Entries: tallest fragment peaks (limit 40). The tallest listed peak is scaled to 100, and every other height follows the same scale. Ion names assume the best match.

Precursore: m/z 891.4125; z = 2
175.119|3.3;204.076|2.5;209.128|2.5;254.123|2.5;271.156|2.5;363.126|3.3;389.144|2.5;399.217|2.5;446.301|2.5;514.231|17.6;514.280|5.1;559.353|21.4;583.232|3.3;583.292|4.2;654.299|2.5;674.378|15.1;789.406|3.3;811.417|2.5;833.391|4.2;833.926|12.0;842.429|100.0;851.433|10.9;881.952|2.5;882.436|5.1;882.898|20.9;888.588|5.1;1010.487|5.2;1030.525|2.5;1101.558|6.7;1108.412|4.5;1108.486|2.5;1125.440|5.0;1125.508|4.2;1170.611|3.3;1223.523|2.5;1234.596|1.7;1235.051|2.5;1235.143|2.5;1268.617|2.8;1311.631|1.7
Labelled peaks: 175.119 is y1, 559.353 is y5, 674.378 is y6, 789.406 is y7, 271.156 is b2, 399.217 is b3, 514.231 is b4, 1170.611 is y11-H3PO4, 254.123 is b2-NH3, 654.299 is b6-H3PO4, 1125.508 is b10-H3PO4, 842.429 is parent-H3PO4^2+, 882.898 is parent-NH3^2+
Suggested sequence: NRQDS[+79.9663]AQLDDLSLAR, probability 99%
PTMs: phosphorylation on S5 | Intensity explained: 65% | Cleavages seen: 7 of 14

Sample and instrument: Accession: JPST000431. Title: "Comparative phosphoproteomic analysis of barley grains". The study asks how abscisic acid signalling through protein phosphorylation changes during after-ripening, when barley seed dormancy is lost. Phosphoproteomes of embryos from barley grains were compared. Sample conditions: organism: Hordeum vulgare; material: seed embryo; extract: phosphopeptide enrichment (HAMMOC). Digestion of the proteins employed trypsin. Measurements were performed with TripleTOF 5600 as the instrument.